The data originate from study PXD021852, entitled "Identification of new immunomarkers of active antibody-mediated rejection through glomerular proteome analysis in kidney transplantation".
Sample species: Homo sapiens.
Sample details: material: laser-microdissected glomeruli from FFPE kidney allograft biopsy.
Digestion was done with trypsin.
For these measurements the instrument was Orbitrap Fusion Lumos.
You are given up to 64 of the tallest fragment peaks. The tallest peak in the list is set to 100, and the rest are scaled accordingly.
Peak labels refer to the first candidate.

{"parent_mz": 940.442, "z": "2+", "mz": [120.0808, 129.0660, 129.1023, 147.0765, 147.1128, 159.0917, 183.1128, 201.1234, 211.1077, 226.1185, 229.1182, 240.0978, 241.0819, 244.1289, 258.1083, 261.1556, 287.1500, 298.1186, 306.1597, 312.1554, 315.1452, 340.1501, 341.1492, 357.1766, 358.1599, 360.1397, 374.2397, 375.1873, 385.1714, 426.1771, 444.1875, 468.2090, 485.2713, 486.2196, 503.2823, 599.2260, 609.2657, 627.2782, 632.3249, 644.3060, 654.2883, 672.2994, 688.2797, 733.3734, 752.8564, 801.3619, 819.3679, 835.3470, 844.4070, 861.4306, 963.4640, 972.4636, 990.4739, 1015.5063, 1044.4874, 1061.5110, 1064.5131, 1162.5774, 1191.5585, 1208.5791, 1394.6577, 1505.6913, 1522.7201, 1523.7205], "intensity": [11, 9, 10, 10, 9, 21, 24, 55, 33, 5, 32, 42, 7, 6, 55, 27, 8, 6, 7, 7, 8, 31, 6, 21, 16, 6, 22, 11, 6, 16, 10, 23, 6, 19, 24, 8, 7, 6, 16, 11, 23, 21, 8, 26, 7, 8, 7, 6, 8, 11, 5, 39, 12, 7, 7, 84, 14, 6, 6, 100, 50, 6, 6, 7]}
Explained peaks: y(1) = 147.1128; y(2) = 261.1556; y(3) = 374.2397; y(4) = 503.2823; y(5) = 632.3249; y(6) = 733.3734; y(7) = 861.4306; y(8) = 990.4739; y(9) = 1061.5110; y(10) = 1208.5791; y(11) = 1394.6577; y(12) = 1522.7201; b(2) = 229.1182; b(3) = 358.1599; b(4) = 486.2196; b(5) = 672.2994; b(6) = 819.3679; y(1)-H2O = 129.1023; y(2)-NH3 = 244.1289; y(4)-H2O = 485.2713; y(7)-NH3 = 844.4070; y(8)-H2O = 972.4636; y(9)-NH3 = 1044.4874; y(10)-NH3 = 1191.5585; y(12)-NH3 = 1505.6913; y(12)-H2O++ = 752.8564; b(2)-H2O = 211.1077; b(3)-H2O = 340.1501; b(4)-H2O = 468.2090; b(5)-H2O = 654.2883; b(6)-H2O = 801.3619; a(2) = 201.1234; a(5) = 644.3060; int EQ-H2O = 240.0978; int EQ = 258.1083; int QW-CO = 287.1500; int QW = 315.1452; int VEQ = 357.1766; int TEE = 360.1397; int EQW-H2O = 426.1771; int EQW = 444.1875; imm F = 120.0808; imm W = 159.0917; y(12) M+1 = 1523.7205
Putative peptide: EVEQWFAT[+27.9949]QTEELNK - 90%
PTMs: formylation on T8 | Molecular formula: C83H122N20O30 | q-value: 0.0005 | Observed mass: 1878.869 Da